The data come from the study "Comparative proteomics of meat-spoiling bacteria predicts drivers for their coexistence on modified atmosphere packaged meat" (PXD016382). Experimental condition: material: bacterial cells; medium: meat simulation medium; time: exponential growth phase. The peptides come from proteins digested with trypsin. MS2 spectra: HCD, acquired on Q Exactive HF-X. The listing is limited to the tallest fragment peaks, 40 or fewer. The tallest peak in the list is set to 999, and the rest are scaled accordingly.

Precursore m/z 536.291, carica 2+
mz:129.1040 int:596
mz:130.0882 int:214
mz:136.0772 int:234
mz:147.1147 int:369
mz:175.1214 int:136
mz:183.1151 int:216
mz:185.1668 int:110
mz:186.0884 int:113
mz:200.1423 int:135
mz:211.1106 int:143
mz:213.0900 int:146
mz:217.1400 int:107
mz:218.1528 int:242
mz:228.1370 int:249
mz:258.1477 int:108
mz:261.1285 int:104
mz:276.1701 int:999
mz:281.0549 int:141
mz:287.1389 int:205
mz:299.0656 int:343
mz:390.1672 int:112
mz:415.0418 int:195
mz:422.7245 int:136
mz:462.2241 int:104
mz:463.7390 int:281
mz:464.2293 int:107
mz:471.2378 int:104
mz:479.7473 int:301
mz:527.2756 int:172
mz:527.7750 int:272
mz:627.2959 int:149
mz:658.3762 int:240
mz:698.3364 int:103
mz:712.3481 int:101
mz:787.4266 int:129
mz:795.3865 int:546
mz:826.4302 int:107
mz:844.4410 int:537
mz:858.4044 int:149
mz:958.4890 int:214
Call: LNGEGHFVAK (very high)
Formula: C48H74N14O14 | Calculated monoisotopic mass: 1070.5509 Da | Share of listed intensity explained: 44% | Cleavages seen: 6 of 9 | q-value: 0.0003 | Precursor neutral mass: 1070.567 Da | Order taken from the database: G5-V8
Labelled peaks: y1 at 147.1147, y2 at 218.1528, y6 at 658.3762, y7 at 787.4266, y8 at 844.4410, y8^2 at 422.7245, y9 at 958.4890, y9^2 at 479.7473, b2 at 228.1370, y1-18 at 129.1040, y1-17 at 130.0882, y8-18 at 826.4302, y9-17^2 at 471.2378, b2-17 at 211.1106, a2 at 200.1423, precursor-17^2 at 527.7750